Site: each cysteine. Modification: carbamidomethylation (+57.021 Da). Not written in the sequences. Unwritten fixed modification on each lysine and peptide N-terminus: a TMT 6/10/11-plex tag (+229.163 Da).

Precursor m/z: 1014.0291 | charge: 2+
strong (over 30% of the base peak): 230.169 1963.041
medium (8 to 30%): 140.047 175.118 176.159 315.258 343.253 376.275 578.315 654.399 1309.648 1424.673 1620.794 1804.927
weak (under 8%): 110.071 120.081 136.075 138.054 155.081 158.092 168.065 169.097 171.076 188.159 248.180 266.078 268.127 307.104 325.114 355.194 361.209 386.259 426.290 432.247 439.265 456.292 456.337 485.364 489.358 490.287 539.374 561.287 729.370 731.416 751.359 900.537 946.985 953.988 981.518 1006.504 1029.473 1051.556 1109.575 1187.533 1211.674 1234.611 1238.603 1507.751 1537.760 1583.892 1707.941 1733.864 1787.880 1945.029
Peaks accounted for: {"175.118": "y1 +R", "456.292": "y4 +PAI", "731.416": "y6 +FQ", "981.518": "y8 +SY", "1109.575": "y9 +Q", "1238.603": "y10 +E", "1309.648": "y11 +A", "1424.673": "y12 +D", "1537.760": "y13 +I", "343.253": "b1 +L", "490.287": "b2 +M(+15.99)", "158.092": "y1-NH3", "439.265": "y4-NH3", "1620.794": "y14-CH4SO", "426.290": "b2-CH4SO", "539.374": "b3-CH4SO", "654.399": "b4-CH4SO", "1507.751": "b11-CH4SO", "315.258": "a1", "120.081": "F immonium", "136.075": "Y immonium", "230.169": "whole tag"}
Proposed sequence: LM(+15.99)IDAEQSYFQPAIR
Conf.: almost certain
Mass error: +2.0 ppm | Share of listed intensity explained: 43% | Neutral mass: 2026.044 Da | Order taken from the database: S8-Y9, F10-Q11, P12-I14

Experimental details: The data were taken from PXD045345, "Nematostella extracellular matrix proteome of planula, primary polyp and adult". This sample is of Nematostella vectensis origin. The sample: material: decellularized mesoglea (extracellular matrix). Cleavage enzyme: trypsin. Recorded on Q Exactive.